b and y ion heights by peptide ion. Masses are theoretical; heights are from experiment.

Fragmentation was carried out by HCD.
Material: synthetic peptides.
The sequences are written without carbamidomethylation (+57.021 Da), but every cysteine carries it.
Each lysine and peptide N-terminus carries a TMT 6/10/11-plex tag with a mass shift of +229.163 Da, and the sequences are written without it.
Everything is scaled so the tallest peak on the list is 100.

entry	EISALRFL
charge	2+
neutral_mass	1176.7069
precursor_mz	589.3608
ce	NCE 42
	132.102 9 <y1>
	279.170 26 <y2>
	359.213 81 <b1>
	435.271 12 <y3>
	450.279 21 <b6++>
	472.297 30 <b2>
	548.355 4 <y4>
	559.329 62 <b3>
	619.393 5 <y5>
	630.366 100 <b4>
	706.425 15 <y6>
	743.450 32 <b5>
	819.509 12 <y7>
END

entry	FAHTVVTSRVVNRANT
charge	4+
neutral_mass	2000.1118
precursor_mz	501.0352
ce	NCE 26
	293.171 44 <b3++>
	343.695 56 <b4++>
	393.229 11 <b5++>
	448.276 33 <b2>
	559.307 33 <y10++>
	585.335 22 <b3>
	608.841 100 <y11++>
	658.376 56 <y12++>
	708.900 44 <y13++>
END

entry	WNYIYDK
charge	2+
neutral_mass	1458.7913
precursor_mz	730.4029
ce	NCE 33
	376.276 100 <y1>
	416.250 36 <b1>
	491.303 19 <y2>
	530.292 25 <b2>
	654.366 38 <y3>
	693.356 33 <b3>
	767.450 22 <y4>
	806.440 25 <b4>
	930.513 13 <y5>
	969.503 8 <b5>
	1044.556 21 <y6>
	1084.530 31 <b6>
END

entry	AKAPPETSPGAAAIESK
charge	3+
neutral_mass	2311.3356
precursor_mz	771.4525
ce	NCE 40
	301.207 19 <b1>
	329.736 32 <b2++>
	365.255 97 <b3++>
	376.276 48 <y1>
	413.781 35 <b4++>
	462.308 5 <b5++>
	463.308 100 <y2>
	526.829 80 <b6++>
	536.814 3 <y9++>
	577.353 44 <b7++>
	592.350 85 <y3>
	620.869 39 <b8++>
	658.465 54 <b2>
	697.906 31 <b10++>
	705.434 42 <y4>
	729.502 56 <b3>
	733.424 13 <b11++>
	768.943 7 <b12++>
	776.472 33 <y5>
	792.428 3 <y14++>
	804.461 3 <b13++>
	826.555 3 <b4>
	847.509 20 <y6>
	918.546 6 <y7>
	975.567 10 <y8>
	1052.651 9 <b6>
	1072.620 15 <y9>
	1153.698 5 <b7>
	1159.652 3 <y10>
	1240.730 5 <b8>
	1260.700 1 <y11>
END

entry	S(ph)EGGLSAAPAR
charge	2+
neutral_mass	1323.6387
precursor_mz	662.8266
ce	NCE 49
	175.119 100 <y1>
	246.156 6 <y2>
	343.209 21 <y3>
	397.169 5 <b1>
	414.246 13 <y4>
	485.283 10 <y5>
	572.315 12 <y6>
	640.254 10 <b4>
	685.399 5 <y7>
	742.421 20 <y8>
	799.442 15 <y9>
	928.485 5 <y10>
END

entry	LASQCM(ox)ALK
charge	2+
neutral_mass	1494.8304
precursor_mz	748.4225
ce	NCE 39
	343.254 100 <b1>
	376.276 93 <y1>
	414.291 61 <b2>
	489.360 31 <y2>
	501.323 32 <b3>
	560.397 26 <y3>
	629.382 26 <b4>
	707.432 9 <y4>
	789.413 17 <b5>
	867.463 2 <y5>
	936.448 2 <b6>
	1007.485 2 <b7>
	1082.554 2 <y7>
	1120.569 2 <b8>
	1153.591 2 <y8>
END